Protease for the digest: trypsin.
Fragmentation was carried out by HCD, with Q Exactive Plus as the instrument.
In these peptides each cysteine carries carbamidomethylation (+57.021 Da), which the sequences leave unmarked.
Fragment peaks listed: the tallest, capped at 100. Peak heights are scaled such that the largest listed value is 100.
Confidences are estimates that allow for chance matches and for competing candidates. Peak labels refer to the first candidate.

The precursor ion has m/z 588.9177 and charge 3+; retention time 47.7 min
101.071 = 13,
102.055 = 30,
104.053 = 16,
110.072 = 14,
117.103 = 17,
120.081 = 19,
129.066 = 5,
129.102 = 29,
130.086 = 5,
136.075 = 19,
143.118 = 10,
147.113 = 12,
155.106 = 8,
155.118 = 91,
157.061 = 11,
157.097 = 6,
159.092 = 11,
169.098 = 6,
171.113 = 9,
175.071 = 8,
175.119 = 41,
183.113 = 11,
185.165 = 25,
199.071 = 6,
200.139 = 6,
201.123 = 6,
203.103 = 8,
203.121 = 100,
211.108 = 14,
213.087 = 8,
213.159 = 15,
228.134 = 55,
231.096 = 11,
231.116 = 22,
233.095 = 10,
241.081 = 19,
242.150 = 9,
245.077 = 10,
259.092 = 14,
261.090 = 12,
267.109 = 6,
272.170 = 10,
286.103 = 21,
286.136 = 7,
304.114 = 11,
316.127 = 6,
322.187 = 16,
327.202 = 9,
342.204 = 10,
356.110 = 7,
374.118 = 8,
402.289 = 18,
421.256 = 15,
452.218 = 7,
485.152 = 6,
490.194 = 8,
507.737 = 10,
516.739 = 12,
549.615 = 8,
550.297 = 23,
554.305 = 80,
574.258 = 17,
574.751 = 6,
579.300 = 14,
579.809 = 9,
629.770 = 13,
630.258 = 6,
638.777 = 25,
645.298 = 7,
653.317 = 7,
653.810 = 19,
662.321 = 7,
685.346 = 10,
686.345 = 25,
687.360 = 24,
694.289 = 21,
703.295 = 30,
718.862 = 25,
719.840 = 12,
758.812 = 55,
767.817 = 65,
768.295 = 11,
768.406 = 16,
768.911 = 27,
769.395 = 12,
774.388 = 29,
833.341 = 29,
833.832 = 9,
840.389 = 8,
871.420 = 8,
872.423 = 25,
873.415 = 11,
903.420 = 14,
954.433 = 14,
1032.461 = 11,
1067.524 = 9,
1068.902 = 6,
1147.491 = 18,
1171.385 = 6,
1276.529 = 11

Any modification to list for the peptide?
The answer is no.

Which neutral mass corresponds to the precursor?
The neutral mass is 1763.731 Da, from (m/z − 1.00728) × 3.

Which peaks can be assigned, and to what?
immonium E: 102.055
immonium M: 104.053
immonium H: 110.072
immonium F: 120.081
y1: 175.119
a2: 203.121
b2: 231.116
y2: 322.187
internal EED-H2O: 356.110
internal EED: 374.118
y3: 421.256
y7++: 452.218
y8-H2O++: 507.737
y8++: 516.739
y4: 550.297
y9++: 574.258
y10-H2O++: 629.770
y10-NH3++: 630.258
y10++: 638.777
y5: 687.360
y11-H2O++: 694.289
y11++: 703.295
y12-H2O++: 758.812
y12++: 767.817
y6: 774.388
y13++: 833.341
y9: 1147.491
y10: 1276.529

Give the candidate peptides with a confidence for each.
VMEEEDEESHEVFR
Posterior probability: 99%
Probably mixed in: VQVIQQINHEGEVNR, charge 3, m/z 588.31; its peaks: b2 228.134, b3 327.202, y7 840.389, y8 954.433, y9 1067.524